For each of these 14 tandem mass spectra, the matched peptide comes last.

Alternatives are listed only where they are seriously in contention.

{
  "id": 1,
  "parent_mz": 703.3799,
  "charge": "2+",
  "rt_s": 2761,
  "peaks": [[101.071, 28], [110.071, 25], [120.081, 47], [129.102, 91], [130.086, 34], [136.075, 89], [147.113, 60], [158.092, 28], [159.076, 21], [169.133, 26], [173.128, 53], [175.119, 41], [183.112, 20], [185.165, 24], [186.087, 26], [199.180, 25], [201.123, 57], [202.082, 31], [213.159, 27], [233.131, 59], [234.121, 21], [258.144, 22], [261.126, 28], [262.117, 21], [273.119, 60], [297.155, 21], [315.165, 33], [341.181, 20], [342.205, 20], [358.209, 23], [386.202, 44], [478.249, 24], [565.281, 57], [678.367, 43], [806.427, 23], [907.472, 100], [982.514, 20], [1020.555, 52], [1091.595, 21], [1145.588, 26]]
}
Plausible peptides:
* ISNALTQLSTTEK, probability 99%
Modified residues: none
Neutral mass: 1404.745 Da
Order taken from the database: I1-S2, T10-E12
Peak identities:
- imm(Q), 101.071
- y(1)-H2O, 129.102
- y(1)-NH3, 130.086
- y(1), 147.113
- internal NA-CO, 158.092
- a(2), 173.128
- b(2)-H2O, 183.112
- internal NA, 186.087
- b(2), 201.123
- internal SN, 202.082
- y(2)-H2O, 258.144
- internal SNA, 273.119
- b(3)-H2O, 297.155
- b(3), 315.165
- a(4), 358.209
- b(4), 386.202
- y(4), 478.249
- y(5), 565.281
- y(6), 678.367
- y(7), 806.427
- y(8), 907.472
- y(9), 1020.555
- y(10), 1091.595

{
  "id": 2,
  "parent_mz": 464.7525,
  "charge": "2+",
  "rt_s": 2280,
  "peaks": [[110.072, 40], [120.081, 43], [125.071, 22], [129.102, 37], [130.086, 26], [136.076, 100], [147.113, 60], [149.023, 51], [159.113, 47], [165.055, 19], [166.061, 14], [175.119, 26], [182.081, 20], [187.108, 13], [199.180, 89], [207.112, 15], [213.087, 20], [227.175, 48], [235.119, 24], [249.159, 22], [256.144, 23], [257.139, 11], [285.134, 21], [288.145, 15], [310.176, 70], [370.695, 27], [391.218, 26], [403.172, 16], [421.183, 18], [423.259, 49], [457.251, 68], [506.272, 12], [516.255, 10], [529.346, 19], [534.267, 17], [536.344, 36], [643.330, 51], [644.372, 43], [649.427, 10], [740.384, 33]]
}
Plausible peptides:
* FHDILQR, probability 99%
Modified residues: none
Neutral mass: 927.490 Da
Order taken from the database: I4-Q6
Peak identities:
- imm(H), 110.072
- imm(F), 120.081
- y(1), 175.119
- a(2), 257.139
- b(2), 285.134
- y(6)^2, 391.218
- y(4), 529.346
- y(5), 644.372

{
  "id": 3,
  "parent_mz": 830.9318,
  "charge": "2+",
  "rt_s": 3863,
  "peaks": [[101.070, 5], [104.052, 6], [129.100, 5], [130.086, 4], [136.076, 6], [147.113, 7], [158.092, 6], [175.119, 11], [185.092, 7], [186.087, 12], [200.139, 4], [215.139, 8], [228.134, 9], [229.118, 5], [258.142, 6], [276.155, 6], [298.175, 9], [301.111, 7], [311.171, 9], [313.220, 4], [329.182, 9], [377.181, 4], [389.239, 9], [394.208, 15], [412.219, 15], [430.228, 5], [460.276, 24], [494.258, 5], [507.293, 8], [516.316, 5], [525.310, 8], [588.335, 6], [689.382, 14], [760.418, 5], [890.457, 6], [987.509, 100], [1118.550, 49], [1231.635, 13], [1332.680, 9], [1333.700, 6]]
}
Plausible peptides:
* GGITTIMPSASEIVER, probability 99%
Modified residues: none
Neutral mass: 1659.849 Da
Order taken from the database: G1-I3, S9-E12, I13-E15
Peak identities:
- imm(M), 104.052
- y(1)-NH3, 158.092
- y(1), 175.119
- internal PS, 185.092
- a(3), 200.139
- internal IT, 215.139
- b(3), 228.134
- internal VE, 229.118
- b(4)-H2O, 311.171
- b(4), 329.182
- b(5)-H2O, 412.219
- b(5), 430.228
- y(9)^2, 494.258
- y(4), 516.316
- y(8), 890.457
- y(9), 987.509
- y(10), 1118.550
- y(11), 1231.635
- y(12), 1332.680

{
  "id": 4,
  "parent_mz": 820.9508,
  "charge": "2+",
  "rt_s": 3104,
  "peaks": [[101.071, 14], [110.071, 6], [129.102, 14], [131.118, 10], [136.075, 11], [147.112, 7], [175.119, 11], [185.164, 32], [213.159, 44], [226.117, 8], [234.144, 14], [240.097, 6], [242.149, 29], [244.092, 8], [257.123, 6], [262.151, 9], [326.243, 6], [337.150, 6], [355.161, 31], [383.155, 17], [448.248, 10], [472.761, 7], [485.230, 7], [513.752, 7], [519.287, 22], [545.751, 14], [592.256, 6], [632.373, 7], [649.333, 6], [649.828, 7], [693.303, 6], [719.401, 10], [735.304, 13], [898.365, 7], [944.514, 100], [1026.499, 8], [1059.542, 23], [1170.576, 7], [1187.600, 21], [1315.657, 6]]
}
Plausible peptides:
* LVLQQDPQSIASVSR, probability 99%
Modified residues: none
Neutral mass: 1639.887 Da
Order taken from the database: L1-V2, P7-Q8, S12-V13
Peak identities:
- imm(Q), 101.071
- y(1), 175.119
- a(2), 185.164
- b(2), 213.159
- internal PQ, 226.117
- internal LQ, 242.149
- internal QD, 244.092
- internal QQ, 257.123
- y(2), 262.151
- b(3), 326.243
- y(4), 448.248
- y(9)^2, 472.761
- y(5), 519.287
- y(6), 632.373
- y(12)-H2O^2, 649.333
- y(7), 719.401
- y(9), 944.514
- y(10), 1059.542
- y(11)-NH3, 1170.576
- y(11), 1187.600
- y(12), 1315.657

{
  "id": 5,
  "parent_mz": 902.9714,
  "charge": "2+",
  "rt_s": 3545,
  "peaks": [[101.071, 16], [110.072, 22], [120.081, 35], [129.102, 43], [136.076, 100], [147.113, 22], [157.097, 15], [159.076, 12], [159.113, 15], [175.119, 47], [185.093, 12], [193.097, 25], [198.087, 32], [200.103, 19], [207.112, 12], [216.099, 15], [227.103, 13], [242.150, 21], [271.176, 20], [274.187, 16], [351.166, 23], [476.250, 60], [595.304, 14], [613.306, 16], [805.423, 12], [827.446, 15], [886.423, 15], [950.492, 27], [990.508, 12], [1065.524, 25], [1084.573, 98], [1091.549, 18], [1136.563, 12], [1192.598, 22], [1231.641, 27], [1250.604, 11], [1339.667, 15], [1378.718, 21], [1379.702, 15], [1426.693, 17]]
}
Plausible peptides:
* AAGVQFFPVQQQTEVR, probability 90%
Modified residues: none
Neutral mass: 1803.928 Da
Order taken from the database: A1-G3, V4-Q5, P8-E14
Peak identities:
- imm(Q), 101.071
- imm(F), 120.081
- y(1), 175.119
- b(3), 200.103
- y(2), 274.187
- y(9), 1084.573
- y(10), 1231.641
- y(11), 1378.718

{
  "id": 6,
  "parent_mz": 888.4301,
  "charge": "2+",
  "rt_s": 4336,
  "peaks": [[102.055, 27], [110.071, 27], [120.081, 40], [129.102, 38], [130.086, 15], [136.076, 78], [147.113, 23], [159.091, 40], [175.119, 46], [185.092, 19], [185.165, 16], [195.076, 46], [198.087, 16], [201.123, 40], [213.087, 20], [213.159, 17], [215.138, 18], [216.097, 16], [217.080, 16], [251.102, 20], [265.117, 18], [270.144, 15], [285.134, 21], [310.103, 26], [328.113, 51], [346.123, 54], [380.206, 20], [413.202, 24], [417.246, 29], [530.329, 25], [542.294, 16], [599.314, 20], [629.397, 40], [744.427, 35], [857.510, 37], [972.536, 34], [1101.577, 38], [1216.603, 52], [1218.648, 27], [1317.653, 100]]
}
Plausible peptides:
* ETDITDEDIDVILER, probability 99%
Modified residues: none
Neutral mass: 1774.846 Da
Order taken from the database: E1-D3, L13-E14
Peak identities:
- a(1), 102.055
- y(1), 175.119
- internal VI-CO, 185.165
- b(2)-H2O, 213.087
- internal VI, 213.159
- internal IT, 215.138
- internal TD, 217.080
- b(3)-H2O, 328.113
- b(3), 346.123
- y(3), 417.246
- y(4), 530.329
- y(5), 629.397
- y(6), 744.427
- y(7), 857.510
- y(8), 972.536
- y(9), 1101.577
- y(10), 1216.603
- y(11), 1317.653

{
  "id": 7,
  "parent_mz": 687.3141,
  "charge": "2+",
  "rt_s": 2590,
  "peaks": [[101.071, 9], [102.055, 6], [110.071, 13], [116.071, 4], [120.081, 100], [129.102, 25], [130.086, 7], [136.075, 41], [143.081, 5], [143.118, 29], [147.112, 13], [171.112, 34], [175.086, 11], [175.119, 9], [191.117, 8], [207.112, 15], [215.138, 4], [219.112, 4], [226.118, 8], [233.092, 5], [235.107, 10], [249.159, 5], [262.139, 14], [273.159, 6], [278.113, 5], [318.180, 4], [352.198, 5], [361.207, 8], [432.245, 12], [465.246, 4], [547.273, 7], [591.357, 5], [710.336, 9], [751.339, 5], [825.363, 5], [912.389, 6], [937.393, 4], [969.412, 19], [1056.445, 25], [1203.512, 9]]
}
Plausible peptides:
* VAFSGSDYDAVDK, probability 99%
Modified residues: none
Neutral mass: 1372.614 Da
Order taken from the database: V1-A2
Peak identities:
- imm(F), 120.081
- y(1)-H2O, 129.102
- y(1)-NH3, 130.086
- imm(Y), 136.075
- a(2), 143.118
- y(1), 147.112
- b(2), 171.112
- internal AF-CO, 191.117
- internal FS-CO, 207.112
- internal AF, 219.112
- internal FS, 235.107
- y(2), 262.139
- b(3), 318.180
- y(3), 361.207
- y(4), 432.245
- y(5), 547.273
- y(6), 710.336
- y(7), 825.363
- y(8), 912.389
- y(9), 969.412
- y(10), 1056.445
- y(11), 1203.512

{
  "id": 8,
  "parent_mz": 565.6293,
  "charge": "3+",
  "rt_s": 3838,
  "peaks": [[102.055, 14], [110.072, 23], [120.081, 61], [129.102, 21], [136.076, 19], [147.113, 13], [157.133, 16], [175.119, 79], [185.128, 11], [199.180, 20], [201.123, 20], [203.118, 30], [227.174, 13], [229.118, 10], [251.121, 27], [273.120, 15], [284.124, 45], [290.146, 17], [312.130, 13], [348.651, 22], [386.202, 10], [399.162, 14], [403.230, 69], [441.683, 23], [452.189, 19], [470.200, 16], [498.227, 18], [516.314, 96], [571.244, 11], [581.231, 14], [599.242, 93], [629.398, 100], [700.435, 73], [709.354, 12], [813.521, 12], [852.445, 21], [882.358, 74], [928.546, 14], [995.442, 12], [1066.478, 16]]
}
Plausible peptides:
* SSHSAEPADLALLLDR, probability 99%
Modified residues: none
Neutral mass: 1693.866 Da
Order taken from the database: S1-H3
Peak identities:
- imm(E), 102.055
- imm(H), 110.072
- internal LA-CO, 157.133
- y(1), 175.119
- internal LA, 185.128
- internal LL-CO, 199.180
- internal DL-CO, 201.123
- internal LL, 227.174
- internal DL, 229.118
- y(2)-NH3, 273.120
- internal PAD, 284.124
- y(2), 290.146
- b(3), 312.130
- b(7)^2, 348.651
- y(3)-NH3, 386.202
- b(4), 399.162
- y(3), 403.230
- b(9)^2, 441.683
- b(5)-H2O, 452.189
- b(5), 470.200
- b(10)^2, 498.227
- y(4), 516.314
- a(6), 571.244
- b(6)-H2O, 581.231
- b(6), 599.242
- y(5), 629.398
- y(6), 700.435
- y(7), 813.521
- b(9), 882.358
- y(8), 928.546
- b(10), 995.442
- b(11), 1066.478

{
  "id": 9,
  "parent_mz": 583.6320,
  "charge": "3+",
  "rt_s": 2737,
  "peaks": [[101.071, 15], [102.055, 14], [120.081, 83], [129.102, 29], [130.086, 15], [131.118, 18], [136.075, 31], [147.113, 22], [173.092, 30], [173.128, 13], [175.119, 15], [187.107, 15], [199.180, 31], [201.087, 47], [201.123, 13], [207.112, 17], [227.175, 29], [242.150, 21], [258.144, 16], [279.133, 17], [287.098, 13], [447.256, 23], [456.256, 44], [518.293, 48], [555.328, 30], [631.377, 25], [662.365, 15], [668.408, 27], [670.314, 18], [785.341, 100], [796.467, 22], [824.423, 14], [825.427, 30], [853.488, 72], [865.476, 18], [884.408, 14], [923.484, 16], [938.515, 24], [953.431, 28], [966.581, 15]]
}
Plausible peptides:
* RPETADDVSFIATAQK, probability 90%
Modified residues: none
Neutral mass: 1747.874 Da
Order taken from the database: R1-D6, S9-F10, T13-Q15
Peak identities:
- imm(Q), 101.071
- imm(E), 102.055
- imm(F), 120.081
- y(1)-H2O, 129.102
- y(1)-NH3, 130.086
- y(1), 147.113
- y(2)-NH3, 258.144
- y(4), 447.256
- y(5), 518.293
- y(6), 631.377
- b(6), 670.314
- b(7), 785.341
- y(8), 865.476
- b(8), 884.408
- b(9)-H2O, 953.431

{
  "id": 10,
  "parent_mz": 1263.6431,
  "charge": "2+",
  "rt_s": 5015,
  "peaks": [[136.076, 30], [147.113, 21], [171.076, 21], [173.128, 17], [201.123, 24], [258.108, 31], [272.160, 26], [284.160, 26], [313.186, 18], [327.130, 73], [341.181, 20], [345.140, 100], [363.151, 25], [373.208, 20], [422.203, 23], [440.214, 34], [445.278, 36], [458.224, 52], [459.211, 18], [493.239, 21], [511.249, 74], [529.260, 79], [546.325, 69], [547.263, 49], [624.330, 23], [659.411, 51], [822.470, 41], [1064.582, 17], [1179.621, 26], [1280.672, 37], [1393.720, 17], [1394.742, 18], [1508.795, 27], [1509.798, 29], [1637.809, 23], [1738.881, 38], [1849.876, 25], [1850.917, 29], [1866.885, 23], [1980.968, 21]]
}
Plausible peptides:
* SSTSIAIQTEDITDELYLTNALK, probability 99%
Modified residues: none
Neutral mass: 2525.272 Da
Order taken from the database: S1-S4, I5-A6, I7-Q8, D11-I12, E15-L16, N20-L22
Peak identities:
- imm(Y), 136.076
- y(1), 147.113
- internal SI-CO, 173.128
- internal SI, 201.123
- b(3)-H2O, 258.108
- internal SIA, 272.160
- internal AIQ, 313.186
- b(4)-H2O, 345.140
- b(4), 363.151
- internal TSIA, 373.208
- y(4), 445.278
- b(5)-H2O, 458.224
- internal TEDI, 459.211
- b(6)-H2O, 529.260
- y(5), 546.325
- b(6), 547.263
- y(6), 659.411
- y(7), 822.470
- y(9), 1064.582
- y(10), 1179.621
- y(11), 1280.672
- y(13), 1508.795
- y(13) 13C, 1509.798
- y(14), 1637.809
- y(15), 1738.881
- b(17)-H2O, 1849.876
- b(18), 1980.968

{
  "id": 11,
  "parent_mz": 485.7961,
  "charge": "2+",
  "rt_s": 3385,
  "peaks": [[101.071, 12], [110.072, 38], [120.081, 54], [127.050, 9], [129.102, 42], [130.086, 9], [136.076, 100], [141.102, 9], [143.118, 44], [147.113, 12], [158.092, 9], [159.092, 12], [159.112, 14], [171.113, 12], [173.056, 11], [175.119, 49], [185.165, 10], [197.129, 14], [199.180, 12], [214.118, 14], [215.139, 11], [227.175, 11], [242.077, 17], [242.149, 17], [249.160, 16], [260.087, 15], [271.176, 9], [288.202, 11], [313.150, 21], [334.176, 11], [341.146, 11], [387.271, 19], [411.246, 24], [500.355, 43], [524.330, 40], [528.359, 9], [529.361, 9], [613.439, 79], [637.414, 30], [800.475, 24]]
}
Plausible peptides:
* GLYLLHVR, probability 99%
Modified residues: none
Neutral mass: 969.578 Da
Order taken from the database: G1-L2, H6-V7
Peak identities:
- imm(H), 110.072
- imm(Y), 136.076
- a(2), 143.118
- y(1)-NH3, 158.092
- b(2), 171.113
- y(1), 175.119
- internal LL-CO, 199.180
- internal LL, 227.175
- b(3), 334.176
- y(3), 411.246
- y(4), 524.330
- y(5), 637.414
- y(6), 800.475

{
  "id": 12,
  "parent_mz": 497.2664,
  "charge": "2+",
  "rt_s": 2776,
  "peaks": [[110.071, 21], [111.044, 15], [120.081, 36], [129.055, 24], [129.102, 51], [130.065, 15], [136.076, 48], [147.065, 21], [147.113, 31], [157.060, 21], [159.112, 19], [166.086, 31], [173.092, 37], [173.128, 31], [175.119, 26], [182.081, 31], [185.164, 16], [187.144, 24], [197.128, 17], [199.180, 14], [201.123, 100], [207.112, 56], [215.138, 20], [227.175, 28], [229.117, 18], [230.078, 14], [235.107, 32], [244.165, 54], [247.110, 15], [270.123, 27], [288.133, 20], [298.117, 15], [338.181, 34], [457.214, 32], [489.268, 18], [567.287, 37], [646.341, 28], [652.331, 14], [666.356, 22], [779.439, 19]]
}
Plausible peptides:
* SFLPSVSEK, probability 90%
Modified residues: none
Neutral mass: 992.518 Da
Order taken from the database: S1-F2, P4-E8
Peak identities:
- imm(F), 120.081
- y(1)-H2O, 129.102
- y(1), 147.113
- a(2), 207.112
- b(2), 235.107
- y(6), 646.341

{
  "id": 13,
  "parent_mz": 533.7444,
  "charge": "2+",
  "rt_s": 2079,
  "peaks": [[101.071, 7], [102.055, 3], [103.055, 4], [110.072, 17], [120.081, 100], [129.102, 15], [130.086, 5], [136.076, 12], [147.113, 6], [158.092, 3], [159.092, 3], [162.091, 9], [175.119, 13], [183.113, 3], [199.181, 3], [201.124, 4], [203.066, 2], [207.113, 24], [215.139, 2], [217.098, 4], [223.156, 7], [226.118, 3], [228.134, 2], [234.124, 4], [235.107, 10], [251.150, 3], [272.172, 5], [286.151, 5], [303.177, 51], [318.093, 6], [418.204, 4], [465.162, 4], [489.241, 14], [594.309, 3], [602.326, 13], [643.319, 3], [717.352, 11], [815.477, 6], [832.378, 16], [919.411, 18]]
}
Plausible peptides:
* FSDDIADQR, probability 99%
Modified residues: none
Neutral mass: 1065.474 Da
Order taken from the database: none
Peak identities:
- imm(Q), 101.071
- imm(F), 120.081
- y(1)-NH3, 158.092
- y(1), 175.119
- internal SD, 203.066
- a(2), 207.113
- b(2)-H2O, 217.098
- b(2), 235.107
- y(2)-NH3, 286.151
- y(2), 303.177
- internal SDD, 318.093
- y(3), 418.204
- b(4), 465.162
- y(4), 489.241
- y(5), 602.326
- y(6), 717.352
- y(7), 832.378
- y(8), 919.411

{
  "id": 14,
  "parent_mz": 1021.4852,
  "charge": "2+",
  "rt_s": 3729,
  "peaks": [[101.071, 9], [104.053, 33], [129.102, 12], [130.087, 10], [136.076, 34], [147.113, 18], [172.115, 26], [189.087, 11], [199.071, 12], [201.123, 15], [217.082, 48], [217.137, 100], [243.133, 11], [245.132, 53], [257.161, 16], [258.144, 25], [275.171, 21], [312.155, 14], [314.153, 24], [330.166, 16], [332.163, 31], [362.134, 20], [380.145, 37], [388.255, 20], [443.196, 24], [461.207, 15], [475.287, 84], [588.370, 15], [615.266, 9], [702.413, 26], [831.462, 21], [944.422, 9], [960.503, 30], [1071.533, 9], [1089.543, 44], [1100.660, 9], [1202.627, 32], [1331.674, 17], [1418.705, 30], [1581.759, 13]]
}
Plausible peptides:
* MLSEYSELEEENISLQK, probability 99%
Modified residues: none
Neutral mass: 2040.956 Da
Order taken from the database: M1-L2
Peak identities:
- imm(Q), 101.071
- imm(M), 104.053
- y(1)-H2O, 129.102
- y(1)-NH3, 130.087
- imm(Y), 136.076
- y(1), 147.113
- internal SE-CO, 189.087
- internal SE-H2O, 199.071
- internal LS, 201.123
- internal SE, 217.082
- a(2), 217.137
- internal EL, 243.133
- b(2), 245.132
- y(2)-H2O, 257.161
- y(2)-NH3, 258.144
- y(2), 275.171
- internal LSE-H2O, 312.155
- b(3)-H2O, 314.153
- internal LSE, 330.166
- b(3), 332.163
- internal SEY-H2O, 362.134
- internal SEY, 380.145
- y(3), 388.255
- b(4)-H2O, 443.196
- b(4), 461.207
- y(4), 475.287
- y(5), 588.370
- y(6), 702.413
- y(7), 831.462
- y(8), 960.503
- y(9)-H2O, 1071.533
- y(9), 1089.543
- y(10), 1202.627
- y(11), 1331.674
- y(12), 1418.705
- y(13), 1581.759

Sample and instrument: The sample derives from Drosophila melanogaster. Enzymatic digestion was performed using trypsin. Fragmentation by HCD; spectra measured on Q Exactive.